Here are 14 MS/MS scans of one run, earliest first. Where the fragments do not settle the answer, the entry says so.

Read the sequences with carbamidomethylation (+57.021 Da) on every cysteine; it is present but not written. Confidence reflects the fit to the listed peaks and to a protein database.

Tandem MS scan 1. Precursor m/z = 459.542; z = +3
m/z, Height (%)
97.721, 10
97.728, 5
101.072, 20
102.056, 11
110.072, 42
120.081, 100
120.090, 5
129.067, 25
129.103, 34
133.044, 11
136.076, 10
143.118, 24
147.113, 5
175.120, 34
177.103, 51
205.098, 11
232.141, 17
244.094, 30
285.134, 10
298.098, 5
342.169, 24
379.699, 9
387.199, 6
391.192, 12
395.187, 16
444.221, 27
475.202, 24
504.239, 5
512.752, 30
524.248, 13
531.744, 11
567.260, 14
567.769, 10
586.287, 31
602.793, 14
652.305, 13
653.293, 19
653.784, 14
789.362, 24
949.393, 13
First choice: AGDALCHQYEGR (prob. 0.99)
Chemical formula: C56H85N19O20S
Calculated monoisotopic mass: 1375.5939 Da
Bonds covered: 10 of 11
Measured neutral mass: 1375.604 Da
Fragment matches:
y1	175.120
y2	232.141
y4	524.248
y5	652.305
y6	789.362
y6(2+)	395.187
y7	949.393
y7(2+)	475.202
y8(2+)	531.744
y9(2+)	567.260
y11(2+)	653.293
b2	129.067
b3	244.094
a2	101.072
CH internal	298.098
imm E	102.056
imm H	110.072
imm C(cam)	133.044
imm Y	136.076

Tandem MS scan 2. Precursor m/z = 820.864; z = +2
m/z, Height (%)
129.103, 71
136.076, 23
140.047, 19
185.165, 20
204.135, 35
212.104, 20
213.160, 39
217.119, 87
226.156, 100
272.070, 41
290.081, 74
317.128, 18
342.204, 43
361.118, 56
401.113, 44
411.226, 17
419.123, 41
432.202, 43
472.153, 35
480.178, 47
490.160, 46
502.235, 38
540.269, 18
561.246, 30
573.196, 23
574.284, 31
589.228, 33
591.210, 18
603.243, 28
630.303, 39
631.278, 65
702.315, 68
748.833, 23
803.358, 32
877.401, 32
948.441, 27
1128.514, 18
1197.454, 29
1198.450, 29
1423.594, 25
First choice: STYEEQDKVEPCR (prob. 0.60)
Measured neutral mass: 1639.713 Da
Fragment matches:
y3	432.202
y4	561.246
imm Y	136.076

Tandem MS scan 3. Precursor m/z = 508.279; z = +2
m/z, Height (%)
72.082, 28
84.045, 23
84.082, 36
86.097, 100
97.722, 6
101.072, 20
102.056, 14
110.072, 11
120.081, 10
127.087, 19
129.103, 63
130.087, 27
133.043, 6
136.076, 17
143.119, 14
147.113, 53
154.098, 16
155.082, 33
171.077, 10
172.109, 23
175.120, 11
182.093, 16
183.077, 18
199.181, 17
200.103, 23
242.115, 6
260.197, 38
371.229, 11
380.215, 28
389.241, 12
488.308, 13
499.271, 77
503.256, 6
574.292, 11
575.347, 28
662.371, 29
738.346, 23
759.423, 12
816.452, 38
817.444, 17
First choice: QAGPSSVEIK (prob. 0.99)
Chemical formula: C43H74N12O16
Calculated monoisotopic mass: 1014.5346 Da
Bonds covered: 8 of 9
Measured neutral mass: 1014.543 Da
Fragment matches:
y1	147.113
y2	260.197
y3	389.241
y4	488.308
y5	575.347
y6	662.371
y7	759.423
y7(2+)	380.215
y8	816.452
b2	200.103
y1-H2O	129.103
y1-NH3	130.087
y3-H2O	371.229
b2-H2O	182.093
b2-NH3	183.077
b8-H2O	738.346
a1	101.072
a2	172.109
precursor-H2O(2+)	499.271
GP-CO internal	127.087
GP internal	155.082
GPS internal	242.115
imm V	72.082
imm E-H2O	84.045
imm K-NH3	84.082
imm L/I	86.097
imm E	102.056

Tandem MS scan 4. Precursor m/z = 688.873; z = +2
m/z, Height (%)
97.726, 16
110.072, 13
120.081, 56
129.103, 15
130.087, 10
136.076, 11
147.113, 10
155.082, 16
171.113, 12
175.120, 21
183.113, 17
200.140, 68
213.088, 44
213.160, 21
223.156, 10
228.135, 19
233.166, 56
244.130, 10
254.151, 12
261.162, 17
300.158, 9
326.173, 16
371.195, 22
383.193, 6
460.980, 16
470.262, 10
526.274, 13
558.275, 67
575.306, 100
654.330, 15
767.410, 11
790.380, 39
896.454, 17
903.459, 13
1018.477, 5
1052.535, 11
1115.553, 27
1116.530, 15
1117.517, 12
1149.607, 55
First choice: NLPGVELQHVDR (prob. 0.99)
Chemical formula: C59H97N19O19
Calculated monoisotopic mass: 1375.7208 Da
Bonds covered: 7 of 11
Measured neutral mass: 1375.731 Da
Fragment matches:
y1	175.120
y4	526.274
y5	654.330
y6	767.410
y7	896.454
y9	1052.535
y10	1149.607
y10(2+)	575.306
b2	228.135
a2	200.140
PGV internal	254.151
ELQ internal	371.195
PGVE internal	383.193
VELQ internal	470.262
imm H	110.072

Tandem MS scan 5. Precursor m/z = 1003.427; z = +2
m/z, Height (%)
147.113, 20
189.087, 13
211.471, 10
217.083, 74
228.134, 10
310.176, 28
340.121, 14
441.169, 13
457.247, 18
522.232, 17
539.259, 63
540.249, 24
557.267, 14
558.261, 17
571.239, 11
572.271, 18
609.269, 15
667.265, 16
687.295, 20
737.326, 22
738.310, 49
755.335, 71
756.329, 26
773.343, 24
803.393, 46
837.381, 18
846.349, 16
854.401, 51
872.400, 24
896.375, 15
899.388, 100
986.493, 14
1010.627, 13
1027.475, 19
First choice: SEVNDESSMKPDDDFYK (prob. 0.99)
Chemical formula: C84H124N20O35S
Calculated monoisotopic mass: 2004.8259 Da
Bonds covered: 8 of 16
Measured neutral mass: 2004.839 Da
Fragment matches:
y1	147.113
y2	310.176
y3	457.247
y4	572.271
y5	687.295
y7	899.388
y8	1027.475
b2	217.083
a2	189.087

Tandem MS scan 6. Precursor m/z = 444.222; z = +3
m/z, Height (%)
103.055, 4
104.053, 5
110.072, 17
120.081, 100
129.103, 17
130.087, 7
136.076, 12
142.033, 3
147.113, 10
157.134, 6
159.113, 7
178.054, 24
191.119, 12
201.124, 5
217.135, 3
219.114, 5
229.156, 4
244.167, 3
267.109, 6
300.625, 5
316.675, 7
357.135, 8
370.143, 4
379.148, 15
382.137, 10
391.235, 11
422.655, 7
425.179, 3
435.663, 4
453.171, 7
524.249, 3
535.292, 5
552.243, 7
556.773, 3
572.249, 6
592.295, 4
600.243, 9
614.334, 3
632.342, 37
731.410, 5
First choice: FADEHVPGSPFK (prob. 0.99)
Chemical formula: C62H87N15O18
Calculated monoisotopic mass: 1329.6354 Da
Bonds covered: 7 of 11
Measured neutral mass: 1329.644 Da
Fragment matches:
y1	147.113
y3	391.235
y5	535.292
y6	632.342
y6(2+)	316.675
y7	731.410
y10(2+)	556.773
y11(2+)	592.295
b2	219.114
b5	600.243
b5(2+)	300.625
y1-H2O	129.103
y1-NH3	130.087
y6-H2O	614.334
a2	191.119
a5	572.249
EH internal	267.109
DEH internal	382.137
ADEH internal	453.171
imm H	110.072
imm F	120.081

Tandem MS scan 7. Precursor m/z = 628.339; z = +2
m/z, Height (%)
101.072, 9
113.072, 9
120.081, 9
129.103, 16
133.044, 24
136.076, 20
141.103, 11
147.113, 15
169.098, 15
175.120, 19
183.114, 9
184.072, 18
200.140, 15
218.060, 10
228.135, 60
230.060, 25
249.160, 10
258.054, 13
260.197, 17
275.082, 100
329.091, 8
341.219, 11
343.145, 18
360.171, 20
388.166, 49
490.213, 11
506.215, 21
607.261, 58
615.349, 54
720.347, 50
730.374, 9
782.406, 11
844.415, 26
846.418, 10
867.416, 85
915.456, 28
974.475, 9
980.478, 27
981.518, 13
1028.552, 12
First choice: APLQENDIDLK (prob. 0.90)
Chemical formula: C54H90N14O20
Calculated monoisotopic mass: 1254.6456 Da
Bonds covered: 5 of 10
Measured neutral mass: 1254.663 Da
Fragment matches:
y1	147.113
y2	260.197
y7	846.418
y8	974.475
b2	169.098
y1-H2O	129.103
a2	141.103
imm Q	101.072

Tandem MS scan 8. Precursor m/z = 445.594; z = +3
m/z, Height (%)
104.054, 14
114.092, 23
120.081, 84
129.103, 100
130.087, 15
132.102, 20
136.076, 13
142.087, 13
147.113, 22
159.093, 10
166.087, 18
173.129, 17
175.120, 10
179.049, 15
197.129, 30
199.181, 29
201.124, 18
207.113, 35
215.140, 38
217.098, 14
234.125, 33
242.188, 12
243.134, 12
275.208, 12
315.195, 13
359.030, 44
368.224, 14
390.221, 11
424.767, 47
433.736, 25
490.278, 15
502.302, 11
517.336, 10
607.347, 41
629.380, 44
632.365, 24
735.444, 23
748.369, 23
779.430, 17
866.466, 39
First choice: ELILSFDEIKK (prob. 0.99)
Chemical formula: C62H103N13O19
Calculated monoisotopic mass: 1333.7493 Da
Bonds covered: 8 of 10
Measured neutral mass: 1333.760 Da
Fragment matches:
y1	147.113
y2	275.208
y4	517.336
y5	632.365
y6	779.430
y6(2+)	390.221
y7	866.466
y7(2+)	433.736
y8(2+)	490.278
b2	243.134
y1-H2O	129.103
y1-NH3	130.087
a2	215.140
imm F	120.081

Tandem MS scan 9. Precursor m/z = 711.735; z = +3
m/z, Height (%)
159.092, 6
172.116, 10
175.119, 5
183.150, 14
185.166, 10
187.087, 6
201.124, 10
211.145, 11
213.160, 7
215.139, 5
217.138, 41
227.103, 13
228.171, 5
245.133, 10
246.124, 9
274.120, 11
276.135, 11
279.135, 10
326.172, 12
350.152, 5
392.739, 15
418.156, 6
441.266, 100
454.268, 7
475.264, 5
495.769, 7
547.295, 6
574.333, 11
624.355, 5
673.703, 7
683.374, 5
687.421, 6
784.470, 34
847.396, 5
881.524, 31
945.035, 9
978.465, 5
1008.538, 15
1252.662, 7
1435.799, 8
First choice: MLPEVKPADLGTPPIVVNSR (prob. 0.90)
Chemical formula: C95H161N25O28S
Calculated monoisotopic mass: 2132.1664 Da
Bonds covered: 8 of 19
Measured neutral mass: 2132.183 Da
Fragment matches:
y1	175.119
y4	475.264
y5	574.333
y6	687.421
y7	784.470
y7(2+)	392.739
y8	881.524
y8(2+)	441.266
y14	1435.799
y18(2+)	945.035
b2	245.133
b12	1252.662
a2	217.138
LP-CO internal	183.150
IV-CO internal	185.166
LP internal	211.145
IV internal	213.160
PE internal	227.103
VK internal	228.171
PEV internal	326.172
PEVK internal	454.268

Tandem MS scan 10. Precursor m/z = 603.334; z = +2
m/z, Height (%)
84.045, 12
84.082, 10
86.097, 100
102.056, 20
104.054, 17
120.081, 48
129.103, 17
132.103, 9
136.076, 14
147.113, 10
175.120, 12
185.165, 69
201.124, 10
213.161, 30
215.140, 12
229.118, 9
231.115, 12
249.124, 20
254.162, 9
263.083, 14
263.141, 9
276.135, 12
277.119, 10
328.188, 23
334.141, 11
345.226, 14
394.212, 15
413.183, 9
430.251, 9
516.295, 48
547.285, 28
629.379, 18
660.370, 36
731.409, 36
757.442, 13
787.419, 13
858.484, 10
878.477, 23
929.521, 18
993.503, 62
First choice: VLDFAISDAVR (prob. 0.99)
Chemical formula: C54H88N14O17
Calculated monoisotopic mass: 1204.6452 Da
Bonds covered: 7 of 10
Measured neutral mass: 1204.653 Da
Fragment matches:
y1	175.120
y3	345.226
y5	547.285
y6	660.370
y7	731.409
y8	878.477
y9	993.503
b2	213.161
b3	328.188
a2	185.165
IS internal	201.124
LD internal	229.118
DFA internal	334.141
imm L/I	86.097
imm F	120.081

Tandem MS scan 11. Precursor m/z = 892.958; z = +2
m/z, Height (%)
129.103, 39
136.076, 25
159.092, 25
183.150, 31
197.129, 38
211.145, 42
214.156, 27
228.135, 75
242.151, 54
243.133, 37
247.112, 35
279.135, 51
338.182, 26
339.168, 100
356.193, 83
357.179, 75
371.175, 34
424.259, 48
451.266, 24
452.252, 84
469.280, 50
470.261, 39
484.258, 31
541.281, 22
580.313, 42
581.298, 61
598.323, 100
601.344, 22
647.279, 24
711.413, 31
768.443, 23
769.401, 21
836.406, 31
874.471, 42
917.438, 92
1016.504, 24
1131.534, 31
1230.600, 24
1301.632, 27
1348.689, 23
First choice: IPLCAVDVPSGWDVEK (prob. 0.90)
Chemical formula: C80H125N19O25S
Calculated monoisotopic mass: 1783.8815 Da
Bonds covered: 7 of 15
Measured neutral mass: 1783.901 Da
Fragment matches:
y8	917.438
y9	1016.504
y10	1131.534
y11	1230.600
y12	1301.632
y15(2+)	836.406
b2	211.145
b4	484.258
b7	769.401
y1-H2O	129.103
a2	183.150
PLC internal	371.175
PLCAV internal	541.281
imm W	159.092

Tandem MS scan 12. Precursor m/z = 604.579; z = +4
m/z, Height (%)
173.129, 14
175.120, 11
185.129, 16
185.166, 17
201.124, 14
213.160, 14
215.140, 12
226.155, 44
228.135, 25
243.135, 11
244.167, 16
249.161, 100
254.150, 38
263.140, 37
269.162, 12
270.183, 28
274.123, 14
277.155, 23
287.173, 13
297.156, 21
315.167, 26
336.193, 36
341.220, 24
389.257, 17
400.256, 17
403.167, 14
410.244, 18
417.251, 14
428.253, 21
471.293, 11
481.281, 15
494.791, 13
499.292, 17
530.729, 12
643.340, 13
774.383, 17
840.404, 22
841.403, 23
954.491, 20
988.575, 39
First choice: YIATQEEVDKHLPEILELFK (prob. 0.60)
Measured neutral mass: 2414.287 Da
Fragment matches:
y8	988.575
y8(2+)	494.791
b2	277.155
y3-H2O	389.257
a2	249.161

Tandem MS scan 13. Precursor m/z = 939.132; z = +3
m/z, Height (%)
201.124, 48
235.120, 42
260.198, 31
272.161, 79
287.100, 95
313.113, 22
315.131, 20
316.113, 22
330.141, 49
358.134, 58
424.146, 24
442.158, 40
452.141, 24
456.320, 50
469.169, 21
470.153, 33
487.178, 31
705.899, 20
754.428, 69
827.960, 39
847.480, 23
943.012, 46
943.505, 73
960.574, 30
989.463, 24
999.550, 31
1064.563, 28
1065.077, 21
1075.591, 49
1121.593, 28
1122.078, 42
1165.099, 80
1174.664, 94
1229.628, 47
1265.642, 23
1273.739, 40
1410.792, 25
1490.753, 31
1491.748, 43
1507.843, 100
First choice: GDNAESDEITEFPHVVDLNAFLNIR (prob. 0.99)
Chemical formula: C123H187N33O43
Calculated monoisotopic mass: 2814.3461 Da
Bonds covered: 14 of 24
Measured neutral mass: 2814.374 Da
Fragment matches:
y7	847.480
y8	960.574
y9	1075.591
y10	1174.664
y11	1273.739
y12	1410.792
y12(2+)	705.899
y13	1507.843
y13(2+)	754.428
y14(2+)	827.960
y16(2+)	943.012
y17(2+)	999.550
y19(2+)	1121.593
y20(2+)	1165.099
y21(2+)	1229.628
b3	287.100
b4	358.134
b5	487.178
b5-H2O	469.169
b5-NH3	470.153
a4	330.141
PH internal	235.120
NAE internal	315.131
y16(2+) iso1	943.505

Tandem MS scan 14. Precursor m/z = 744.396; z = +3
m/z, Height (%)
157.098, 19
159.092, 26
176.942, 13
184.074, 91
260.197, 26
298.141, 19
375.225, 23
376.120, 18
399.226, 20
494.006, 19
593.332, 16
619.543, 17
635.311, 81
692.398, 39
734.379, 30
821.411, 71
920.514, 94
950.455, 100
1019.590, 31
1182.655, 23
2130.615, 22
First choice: VPDPIGILDVYVESVMEDIK (prob. 0.99)
Chemical formula: C101H163N21O33S
Calculated monoisotopic mass: 2230.1443 Da
Bonds covered: 10 of 19
Measured neutral mass: 2230.166 Da
Fragment matches:
y2	260.197
y3	375.225
y5	635.311
y6	734.379
y7	821.411
y8	950.455
b7	692.398
b9	920.514
b10	1019.590
b11	1182.655
MED internal	376.120
GILD internal	399.226
PDPIGI internal	593.332

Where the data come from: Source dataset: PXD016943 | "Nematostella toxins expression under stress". The sample originates from Nematostella vectensis. Sample details: material: whole polyps (3 females pooled); strain: North Carolina population; treatment: control (20 °C, normal conditions). The digesting enzyme was trypsin. The measurements used Q Exactive as the mass spectrometer and HCD for fragmentation.